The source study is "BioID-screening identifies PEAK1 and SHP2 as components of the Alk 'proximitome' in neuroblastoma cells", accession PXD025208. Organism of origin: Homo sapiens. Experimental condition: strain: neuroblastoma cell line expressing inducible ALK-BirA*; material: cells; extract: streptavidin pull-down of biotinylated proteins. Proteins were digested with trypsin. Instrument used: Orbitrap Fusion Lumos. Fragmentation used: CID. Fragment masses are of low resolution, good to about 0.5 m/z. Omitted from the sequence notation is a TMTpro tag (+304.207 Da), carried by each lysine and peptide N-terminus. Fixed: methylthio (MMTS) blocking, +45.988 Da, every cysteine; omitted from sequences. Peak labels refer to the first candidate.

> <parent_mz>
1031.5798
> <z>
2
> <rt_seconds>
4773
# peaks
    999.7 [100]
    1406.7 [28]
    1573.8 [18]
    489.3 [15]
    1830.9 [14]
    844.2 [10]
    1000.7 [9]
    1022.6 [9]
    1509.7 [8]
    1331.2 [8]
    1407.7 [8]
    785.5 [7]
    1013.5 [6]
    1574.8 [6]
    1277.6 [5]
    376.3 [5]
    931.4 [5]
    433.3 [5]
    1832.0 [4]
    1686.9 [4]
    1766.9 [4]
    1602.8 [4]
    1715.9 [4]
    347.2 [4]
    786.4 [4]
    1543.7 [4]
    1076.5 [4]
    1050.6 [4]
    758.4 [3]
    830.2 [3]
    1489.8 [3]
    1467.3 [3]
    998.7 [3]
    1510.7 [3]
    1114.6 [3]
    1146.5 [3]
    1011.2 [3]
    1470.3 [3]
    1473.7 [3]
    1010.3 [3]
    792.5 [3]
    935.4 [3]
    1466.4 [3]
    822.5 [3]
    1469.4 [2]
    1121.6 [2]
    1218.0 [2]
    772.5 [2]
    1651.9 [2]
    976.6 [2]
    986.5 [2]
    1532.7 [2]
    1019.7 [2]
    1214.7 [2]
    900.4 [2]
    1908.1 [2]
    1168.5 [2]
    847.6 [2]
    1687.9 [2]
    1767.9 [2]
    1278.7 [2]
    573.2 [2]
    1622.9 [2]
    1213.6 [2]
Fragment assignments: [(347.2, "y3+"), (573.2, "y5+"), (785.5, "y7+"), (1013.5, "y9+"), (1114.6, "y10+"), (1573.8, "y15+"), (1686.9, "y16+"), (844.2, "y16++"), (376.3, "b1+"), (489.3, "b2+"), (847.6, "b6+"), (1277.6, "b10+"), (1489.8, "b12+"), (1602.8, "b13+"), (1715.9, "b14+"), (1830.9, "b15+"), (772.5, "b5-H2O+"), (1022.6, "precursor-H2O++"), (786.4, "y7+ isotope"), (1278.7, "b10+ isotope"), (1574.8, "y15+ isotope"), (1687.9, "y16+ isotope"), (1832.0, "b15+ isotope")]
Candidates:
1. ALPGM(ox)GTTIDVILIN(deam)GR (prob. 0.70)
2. ALP(ox)GMGTTIDVILIN(deam)GR (prob. 0.25)
The site of the modification is ambiguous.
From protein: Eukaryotic translation initiation factor 5B (EIF5B, O60841) | Position in protein: 865-881 | Precursor neutral mass: 2061.145 Da